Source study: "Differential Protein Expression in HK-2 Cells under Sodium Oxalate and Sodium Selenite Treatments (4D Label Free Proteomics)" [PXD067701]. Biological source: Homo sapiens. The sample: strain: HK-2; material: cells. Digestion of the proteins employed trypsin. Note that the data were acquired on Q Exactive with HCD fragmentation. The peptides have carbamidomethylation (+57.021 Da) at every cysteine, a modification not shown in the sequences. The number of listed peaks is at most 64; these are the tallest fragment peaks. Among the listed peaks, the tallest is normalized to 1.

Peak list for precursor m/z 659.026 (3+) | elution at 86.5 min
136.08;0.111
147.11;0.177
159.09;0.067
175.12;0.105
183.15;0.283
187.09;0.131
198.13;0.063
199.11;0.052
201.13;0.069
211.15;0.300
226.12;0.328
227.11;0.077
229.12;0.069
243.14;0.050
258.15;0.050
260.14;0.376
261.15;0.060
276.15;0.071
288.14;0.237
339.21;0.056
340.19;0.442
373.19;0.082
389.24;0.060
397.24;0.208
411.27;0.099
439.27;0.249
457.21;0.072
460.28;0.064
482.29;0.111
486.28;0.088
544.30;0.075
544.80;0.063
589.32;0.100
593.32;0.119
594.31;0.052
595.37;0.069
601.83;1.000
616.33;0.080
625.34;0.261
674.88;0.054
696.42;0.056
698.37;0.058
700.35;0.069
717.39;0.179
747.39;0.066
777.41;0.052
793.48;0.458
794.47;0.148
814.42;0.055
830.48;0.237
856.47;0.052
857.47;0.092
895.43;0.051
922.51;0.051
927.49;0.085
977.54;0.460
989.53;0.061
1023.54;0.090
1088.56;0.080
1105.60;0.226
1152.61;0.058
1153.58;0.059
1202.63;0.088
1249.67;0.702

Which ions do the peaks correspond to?
175.12 [y1] | 482.29 [y4] | 595.37 [y5] | 696.42 [y6] | 793.48 [y7] | 397.24 [y7++] | 922.51 [y8] | 1023.54 [y9] | 1152.61 [y10] | 1249.67 [y11] | 625.34 [y11++] | 674.88 [y12++] | 288.14 [b2] | 340.19 [y6-NH3++] | 616.33 [y11-H2O++] | 260.14 [a2] | 159.09 [imm W]

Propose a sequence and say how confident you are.
TWPLEVPETEPTLGHLR
Reliability: very high
Other contenders: none

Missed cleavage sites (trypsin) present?
Zero missed sites.

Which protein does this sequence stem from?
F-box only protein 7 (FBXO7, Q9Y3I1), residues 11 to 27.

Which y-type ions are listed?
y1, y4, y5, y6, y7, y8, y9, y10, y11 and y12.